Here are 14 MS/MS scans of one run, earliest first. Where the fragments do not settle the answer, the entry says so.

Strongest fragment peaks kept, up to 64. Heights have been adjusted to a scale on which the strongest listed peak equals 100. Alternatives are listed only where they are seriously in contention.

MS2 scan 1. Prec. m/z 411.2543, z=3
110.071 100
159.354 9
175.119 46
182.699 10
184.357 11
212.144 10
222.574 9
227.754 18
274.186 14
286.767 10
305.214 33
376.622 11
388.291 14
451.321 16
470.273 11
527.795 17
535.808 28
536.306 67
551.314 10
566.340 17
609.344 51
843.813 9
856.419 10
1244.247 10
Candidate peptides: no confident match
Precursor neutral mass: 1230.741 Da

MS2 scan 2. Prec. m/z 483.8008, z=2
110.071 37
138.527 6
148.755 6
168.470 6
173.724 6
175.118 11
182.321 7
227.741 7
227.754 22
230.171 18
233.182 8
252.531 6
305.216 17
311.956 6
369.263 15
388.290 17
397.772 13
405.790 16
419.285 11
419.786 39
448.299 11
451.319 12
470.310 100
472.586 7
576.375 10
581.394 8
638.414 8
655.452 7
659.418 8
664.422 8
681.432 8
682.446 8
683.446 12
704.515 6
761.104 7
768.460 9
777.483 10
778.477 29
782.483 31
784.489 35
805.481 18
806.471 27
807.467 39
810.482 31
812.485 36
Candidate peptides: no confident match
Precursor neutral mass: 965.587 Da

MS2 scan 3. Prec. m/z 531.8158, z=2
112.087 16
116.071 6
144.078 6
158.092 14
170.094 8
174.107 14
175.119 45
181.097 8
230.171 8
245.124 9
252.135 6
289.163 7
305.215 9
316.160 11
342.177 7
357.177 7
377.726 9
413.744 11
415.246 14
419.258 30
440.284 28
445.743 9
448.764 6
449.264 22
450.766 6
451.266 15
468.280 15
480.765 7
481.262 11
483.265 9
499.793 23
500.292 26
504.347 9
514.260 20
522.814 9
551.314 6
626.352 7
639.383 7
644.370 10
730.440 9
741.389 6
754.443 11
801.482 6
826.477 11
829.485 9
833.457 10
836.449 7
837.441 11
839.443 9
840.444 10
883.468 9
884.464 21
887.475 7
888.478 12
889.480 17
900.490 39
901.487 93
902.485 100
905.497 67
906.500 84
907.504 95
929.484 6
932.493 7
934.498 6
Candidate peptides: {"[+304.2071]-NLPTASR": 0.45}
Precursor neutral mass: 1061.617 Da
Labelled peaks: y1 (175.12), b1 (419.26), y5-NH3 (514.26), Imm-R-NH3 (112.09), y1-NH3 (158.09), y3-NH3 (316.16), y6 (644.37), a2 (504.35), prec-H2O^2+ (522.81), intact tag (305.22), b4 (730.44), y2-NH3 (245.12), y6-H2O (626.35), b5 (801.48)

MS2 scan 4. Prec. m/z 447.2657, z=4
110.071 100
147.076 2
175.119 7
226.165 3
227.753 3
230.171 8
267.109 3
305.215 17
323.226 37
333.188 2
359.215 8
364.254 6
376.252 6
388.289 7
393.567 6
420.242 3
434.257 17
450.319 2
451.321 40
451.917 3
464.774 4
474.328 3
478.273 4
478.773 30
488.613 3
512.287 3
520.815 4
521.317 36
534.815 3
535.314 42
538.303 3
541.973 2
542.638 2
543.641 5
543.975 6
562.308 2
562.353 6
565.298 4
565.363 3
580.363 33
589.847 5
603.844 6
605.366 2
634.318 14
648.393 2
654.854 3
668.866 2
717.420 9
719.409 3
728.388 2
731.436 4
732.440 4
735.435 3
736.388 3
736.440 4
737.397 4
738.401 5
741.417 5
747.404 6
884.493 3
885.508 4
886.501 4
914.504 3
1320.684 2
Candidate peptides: {"[+304.2071]-AM[+15.9949]K[+304.2071]NHEK[+304.2071]": 0.40}
Precursor neutral mass: 1785.034 Da
Labelled peaks: Imm-H (110.07), b4^2+ (535.31), y1 (451.32), y2 (580.36), intact tag (305.22), y3 (717.42), y3^2+ (359.22), b1 (376.25), b5^2+ (603.84), y2-H2O (562.35), internal HE (267.11), y1^2+ (226.17)

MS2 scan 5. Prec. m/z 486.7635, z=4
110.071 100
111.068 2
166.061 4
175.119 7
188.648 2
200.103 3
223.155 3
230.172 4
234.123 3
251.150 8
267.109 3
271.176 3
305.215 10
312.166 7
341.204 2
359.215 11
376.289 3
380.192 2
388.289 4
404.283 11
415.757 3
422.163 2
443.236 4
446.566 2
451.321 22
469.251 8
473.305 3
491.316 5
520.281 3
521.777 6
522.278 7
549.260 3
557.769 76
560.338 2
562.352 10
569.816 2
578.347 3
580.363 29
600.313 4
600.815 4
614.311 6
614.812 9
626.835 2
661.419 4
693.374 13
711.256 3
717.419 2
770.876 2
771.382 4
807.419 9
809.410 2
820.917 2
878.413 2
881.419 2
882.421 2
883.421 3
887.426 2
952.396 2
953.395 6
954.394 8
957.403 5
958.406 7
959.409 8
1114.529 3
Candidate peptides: unidentified
Precursor neutral mass: 1943.025 Da

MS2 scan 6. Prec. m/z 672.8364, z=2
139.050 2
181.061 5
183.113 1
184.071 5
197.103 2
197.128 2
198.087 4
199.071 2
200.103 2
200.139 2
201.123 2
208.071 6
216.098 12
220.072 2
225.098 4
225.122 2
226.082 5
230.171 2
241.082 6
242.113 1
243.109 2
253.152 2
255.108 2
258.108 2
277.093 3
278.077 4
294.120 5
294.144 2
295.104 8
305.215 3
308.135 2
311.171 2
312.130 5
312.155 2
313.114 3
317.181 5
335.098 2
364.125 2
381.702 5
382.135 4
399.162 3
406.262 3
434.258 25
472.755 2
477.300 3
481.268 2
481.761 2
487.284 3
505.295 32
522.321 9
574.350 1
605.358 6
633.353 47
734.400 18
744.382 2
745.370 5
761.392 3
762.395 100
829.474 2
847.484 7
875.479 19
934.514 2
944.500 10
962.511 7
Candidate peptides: no confident match
Precursor neutral mass: 1343.658 Da

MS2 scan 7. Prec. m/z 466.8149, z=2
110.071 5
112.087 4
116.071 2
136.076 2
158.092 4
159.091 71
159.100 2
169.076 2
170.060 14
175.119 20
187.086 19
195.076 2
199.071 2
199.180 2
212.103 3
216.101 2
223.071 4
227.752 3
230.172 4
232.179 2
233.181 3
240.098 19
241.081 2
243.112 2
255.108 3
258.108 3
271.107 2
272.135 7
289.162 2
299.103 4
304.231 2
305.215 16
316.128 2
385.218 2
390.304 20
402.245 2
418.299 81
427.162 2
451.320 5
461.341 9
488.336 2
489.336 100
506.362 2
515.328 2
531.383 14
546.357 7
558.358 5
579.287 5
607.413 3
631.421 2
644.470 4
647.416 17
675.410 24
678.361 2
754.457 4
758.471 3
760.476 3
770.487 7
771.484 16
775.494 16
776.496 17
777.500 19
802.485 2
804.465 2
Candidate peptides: unknown
Precursor neutral mass: 931.615 Da

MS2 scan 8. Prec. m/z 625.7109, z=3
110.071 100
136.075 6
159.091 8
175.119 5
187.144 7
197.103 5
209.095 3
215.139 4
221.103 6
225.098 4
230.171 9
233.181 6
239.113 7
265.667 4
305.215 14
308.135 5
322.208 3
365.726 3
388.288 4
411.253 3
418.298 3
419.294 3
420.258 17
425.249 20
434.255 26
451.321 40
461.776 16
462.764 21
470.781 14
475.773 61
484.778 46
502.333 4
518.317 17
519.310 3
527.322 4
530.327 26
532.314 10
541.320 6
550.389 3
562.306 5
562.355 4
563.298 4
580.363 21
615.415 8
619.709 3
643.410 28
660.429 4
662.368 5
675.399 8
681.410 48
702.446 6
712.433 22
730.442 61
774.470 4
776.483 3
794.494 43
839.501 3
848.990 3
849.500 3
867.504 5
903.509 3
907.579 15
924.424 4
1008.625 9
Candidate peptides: {"[+304.2071]-PQLSHTILTEK[+304.2071]": 0.90}
Formula: C72[13C]14H145N17[15N]4O24 | Precursor neutral mass: 1874.111 Da
Labelled peaks: Imm-H (110.07), b6-H2O^2+ (475.77), b4 (730.44), y3 (681.41), b6^2+ (484.78), y4 (794.49), y1 (451.32), b3 (643.41), b2 (530.33), b5^2+ (434.26), b4-H2O (712.43), y2 (580.36), b5-H2O^2+ (425.25), y5 (907.58), intact tag (305.22), b7-H2O^2+ (532.31), y6 (1008.63), a3 (615.42), internal HT (239.11), internal TI-CO (187.14), a4 (702.45), internal HT-H2O (221.10), b7^2+ (541.32), internal SH-CO (197.10), b5 (867.50), a2 (502.33), y2-H2O (562.36), internal TI (215.14), internal SH (225.10), prec-H2O^3+ (619.71), a5 (839.50), y4-H2O (776.48)

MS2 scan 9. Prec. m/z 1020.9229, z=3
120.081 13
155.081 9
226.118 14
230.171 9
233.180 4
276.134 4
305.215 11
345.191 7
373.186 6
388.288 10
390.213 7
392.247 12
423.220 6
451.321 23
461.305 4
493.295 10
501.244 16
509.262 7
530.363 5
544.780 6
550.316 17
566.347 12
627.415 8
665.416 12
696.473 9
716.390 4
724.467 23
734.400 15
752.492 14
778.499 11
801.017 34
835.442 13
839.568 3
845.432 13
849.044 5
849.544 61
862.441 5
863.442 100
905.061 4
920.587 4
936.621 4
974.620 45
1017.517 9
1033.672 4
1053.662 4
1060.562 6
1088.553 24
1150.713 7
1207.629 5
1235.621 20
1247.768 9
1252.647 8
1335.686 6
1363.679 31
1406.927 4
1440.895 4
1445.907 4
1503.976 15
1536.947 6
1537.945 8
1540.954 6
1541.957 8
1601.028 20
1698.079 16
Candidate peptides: unidentified
Precursor neutral mass: 3059.747 Da

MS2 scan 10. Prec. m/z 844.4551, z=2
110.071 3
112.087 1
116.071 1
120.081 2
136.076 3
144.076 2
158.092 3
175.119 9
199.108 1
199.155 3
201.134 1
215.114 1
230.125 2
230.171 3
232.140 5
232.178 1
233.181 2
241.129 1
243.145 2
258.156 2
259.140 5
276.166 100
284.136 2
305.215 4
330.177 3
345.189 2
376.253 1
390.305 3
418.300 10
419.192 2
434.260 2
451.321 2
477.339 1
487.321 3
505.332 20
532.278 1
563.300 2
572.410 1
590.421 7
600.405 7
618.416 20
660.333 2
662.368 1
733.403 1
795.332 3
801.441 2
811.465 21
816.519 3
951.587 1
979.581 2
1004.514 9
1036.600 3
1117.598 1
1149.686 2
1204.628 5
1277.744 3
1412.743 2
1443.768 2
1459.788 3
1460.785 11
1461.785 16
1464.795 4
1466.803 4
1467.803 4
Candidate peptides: no confident match
Precursor neutral mass: 1686.896 Da

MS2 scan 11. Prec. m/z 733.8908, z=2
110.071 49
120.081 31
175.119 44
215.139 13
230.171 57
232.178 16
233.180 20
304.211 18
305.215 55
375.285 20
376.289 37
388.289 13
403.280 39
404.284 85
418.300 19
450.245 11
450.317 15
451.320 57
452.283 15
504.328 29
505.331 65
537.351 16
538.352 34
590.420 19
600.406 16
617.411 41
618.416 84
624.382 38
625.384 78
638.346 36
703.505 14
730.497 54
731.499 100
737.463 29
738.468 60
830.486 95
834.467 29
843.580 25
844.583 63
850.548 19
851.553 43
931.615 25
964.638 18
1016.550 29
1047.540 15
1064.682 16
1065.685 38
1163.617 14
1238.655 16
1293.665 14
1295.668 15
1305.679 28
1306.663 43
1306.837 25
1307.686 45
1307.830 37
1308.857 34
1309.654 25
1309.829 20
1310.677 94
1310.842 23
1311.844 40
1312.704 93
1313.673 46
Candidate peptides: unidentified
Precursor neutral mass: 1465.767 Da
Some peaks fit a peptide that may have been co-isolated: [+304.2071]-FGEPVLAGFAR [z=2] - y1 (175.12), y4 (450.25), b3 (638.35), y8 (830.49), b5 (834.47), y10 (1016.55)

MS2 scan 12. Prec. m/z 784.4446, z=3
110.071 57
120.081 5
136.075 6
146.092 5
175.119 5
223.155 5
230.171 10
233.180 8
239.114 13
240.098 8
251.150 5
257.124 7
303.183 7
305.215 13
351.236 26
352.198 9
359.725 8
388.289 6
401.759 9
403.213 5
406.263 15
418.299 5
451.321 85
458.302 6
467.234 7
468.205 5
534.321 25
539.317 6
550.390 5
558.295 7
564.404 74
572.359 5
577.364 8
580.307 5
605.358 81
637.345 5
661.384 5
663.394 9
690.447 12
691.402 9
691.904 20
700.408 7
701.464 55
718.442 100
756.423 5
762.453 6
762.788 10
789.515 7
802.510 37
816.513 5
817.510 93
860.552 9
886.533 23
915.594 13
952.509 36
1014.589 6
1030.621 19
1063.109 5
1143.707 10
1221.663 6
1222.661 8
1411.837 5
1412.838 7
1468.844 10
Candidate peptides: unassigned
Precursor neutral mass: 2350.312 Da

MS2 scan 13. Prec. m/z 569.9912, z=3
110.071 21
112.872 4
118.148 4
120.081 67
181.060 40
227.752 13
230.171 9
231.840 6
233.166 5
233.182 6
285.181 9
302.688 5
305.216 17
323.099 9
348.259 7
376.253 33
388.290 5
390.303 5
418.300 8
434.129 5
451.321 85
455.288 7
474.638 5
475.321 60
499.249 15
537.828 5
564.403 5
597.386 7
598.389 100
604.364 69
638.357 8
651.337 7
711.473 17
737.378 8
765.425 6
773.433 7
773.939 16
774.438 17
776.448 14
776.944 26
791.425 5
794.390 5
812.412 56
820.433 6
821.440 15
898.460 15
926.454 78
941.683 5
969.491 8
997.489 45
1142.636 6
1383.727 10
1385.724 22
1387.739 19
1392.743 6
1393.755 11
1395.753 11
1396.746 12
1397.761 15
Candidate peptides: not identified
Precursor neutral mass: 1706.952 Da

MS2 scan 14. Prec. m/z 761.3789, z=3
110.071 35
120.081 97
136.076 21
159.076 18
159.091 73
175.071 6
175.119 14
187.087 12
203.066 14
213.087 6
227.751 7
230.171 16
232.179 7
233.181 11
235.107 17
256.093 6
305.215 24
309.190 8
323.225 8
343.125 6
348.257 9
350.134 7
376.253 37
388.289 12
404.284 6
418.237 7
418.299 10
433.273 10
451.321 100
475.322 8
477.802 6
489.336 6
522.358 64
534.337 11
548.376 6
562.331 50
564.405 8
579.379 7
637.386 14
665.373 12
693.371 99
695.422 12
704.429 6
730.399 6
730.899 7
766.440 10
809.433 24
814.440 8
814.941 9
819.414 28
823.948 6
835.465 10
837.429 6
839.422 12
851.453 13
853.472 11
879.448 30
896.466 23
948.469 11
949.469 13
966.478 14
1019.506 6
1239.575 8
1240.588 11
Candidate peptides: {"[+304.2071]-AWMWSASDFSDGDAK[+304.2071]": 0.90}
Formula: C90[13C]14H150N20[15N]4O31S | Precursor neutral mass: 2281.115 Da
Labelled peaks: y1 (451.32), b3 (693.37), Imm-F (120.08), Imm-W (159.09), y2 (522.36), b2 (562.33), b1 (376.25), b4 (879.45), intact tag (305.22), y5 (809.43), y6 (896.47), internal SA (159.08), internal FS (235.11), y3 (637.39), internal SD (203.07), b5 (966.48), a4 (851.45), b5-H2O M+1 (949.47), a3 (665.37), a2 (534.34), b5-H2O (948.47), b8 M+1 (1240.59), a1 (348.26), b8 (1239.58), internal SDF (350.13), b6-H2O (1019.51), internal SD-CO (175.07)

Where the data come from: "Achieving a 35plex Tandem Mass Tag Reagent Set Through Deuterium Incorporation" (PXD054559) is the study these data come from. The sample derives from Homo sapiens. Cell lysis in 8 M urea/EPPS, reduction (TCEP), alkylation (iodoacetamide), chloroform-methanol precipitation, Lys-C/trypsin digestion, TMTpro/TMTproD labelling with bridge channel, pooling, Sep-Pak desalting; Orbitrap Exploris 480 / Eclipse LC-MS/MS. Conditions of this sample: material: cells. The proteins underwent trypsin digestion. Acquired with HCD fragmentation.